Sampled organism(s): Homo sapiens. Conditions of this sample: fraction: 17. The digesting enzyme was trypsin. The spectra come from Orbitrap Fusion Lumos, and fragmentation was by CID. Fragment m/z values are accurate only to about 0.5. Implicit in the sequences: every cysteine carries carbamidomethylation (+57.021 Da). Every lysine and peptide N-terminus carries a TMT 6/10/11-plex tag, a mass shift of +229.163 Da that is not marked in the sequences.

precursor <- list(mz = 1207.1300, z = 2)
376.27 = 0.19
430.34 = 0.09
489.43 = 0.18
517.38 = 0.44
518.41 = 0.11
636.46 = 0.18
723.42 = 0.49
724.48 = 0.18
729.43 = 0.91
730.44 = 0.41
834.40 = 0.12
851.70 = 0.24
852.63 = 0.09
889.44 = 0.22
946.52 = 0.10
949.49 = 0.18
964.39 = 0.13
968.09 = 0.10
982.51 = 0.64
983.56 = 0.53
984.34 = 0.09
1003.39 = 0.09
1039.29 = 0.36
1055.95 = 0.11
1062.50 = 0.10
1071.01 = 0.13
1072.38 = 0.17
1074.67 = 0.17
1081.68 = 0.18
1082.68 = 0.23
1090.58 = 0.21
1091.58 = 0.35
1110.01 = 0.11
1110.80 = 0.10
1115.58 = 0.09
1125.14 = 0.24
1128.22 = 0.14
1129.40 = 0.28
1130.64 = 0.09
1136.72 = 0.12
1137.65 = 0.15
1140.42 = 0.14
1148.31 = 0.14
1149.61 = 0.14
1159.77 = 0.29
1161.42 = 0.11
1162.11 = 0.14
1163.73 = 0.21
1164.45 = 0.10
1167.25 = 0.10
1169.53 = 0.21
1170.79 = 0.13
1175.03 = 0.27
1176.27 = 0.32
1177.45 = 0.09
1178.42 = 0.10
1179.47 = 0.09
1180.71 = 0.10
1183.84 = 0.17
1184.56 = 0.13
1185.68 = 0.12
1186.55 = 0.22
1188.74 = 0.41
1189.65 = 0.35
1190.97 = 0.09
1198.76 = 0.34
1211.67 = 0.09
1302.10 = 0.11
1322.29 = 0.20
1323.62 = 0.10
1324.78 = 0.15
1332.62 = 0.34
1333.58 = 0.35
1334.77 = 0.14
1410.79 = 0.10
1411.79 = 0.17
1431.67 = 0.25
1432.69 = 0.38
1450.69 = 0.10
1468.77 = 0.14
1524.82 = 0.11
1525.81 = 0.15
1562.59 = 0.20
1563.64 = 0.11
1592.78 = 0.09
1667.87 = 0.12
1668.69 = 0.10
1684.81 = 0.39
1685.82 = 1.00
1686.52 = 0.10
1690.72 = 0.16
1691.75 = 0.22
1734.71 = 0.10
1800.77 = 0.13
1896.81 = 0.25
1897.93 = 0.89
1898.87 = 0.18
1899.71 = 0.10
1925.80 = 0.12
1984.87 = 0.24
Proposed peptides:
#1 SLSPDCGGSIEVMQSFLK: 99%
Modifications: only the fixed ones
Elemental formula: C99[13C]8H175N23[15N]2O33S2
Calculated monoisotopic mass: 2412.2435 Da
Error: +0.8 ppm
Share of listed intensity explained: 35%
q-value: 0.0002
Protein match: WD repeat-containing protein 36 (WDR36, Q8NI36)
Observed mass: 2412.245 Da
Peaks accounted for:
  376.27 y1
  430.34 b2
  489.43 y2 or a3
  517.38 b3
  518.41 b3 iso1
  636.46 y3
  723.42 y4
  724.48 y4 iso1
  729.43 b5
  730.44 b5 iso1
  889.44 b6
  946.52 b7
  982.51 y6
  1003.39 b8
  1062.50 a9
  1072.38 b9-H2O
  1081.68 y7
  1090.58 b9
  1323.62 y9
  1332.62 b11
  1333.58 b11 iso1
  1410.79 y10
  1431.67 b12
  1524.82 y12
  1562.59 b13
  1563.64 b13 iso1
  1684.81 y13
  1690.72 b14
  1896.81 y15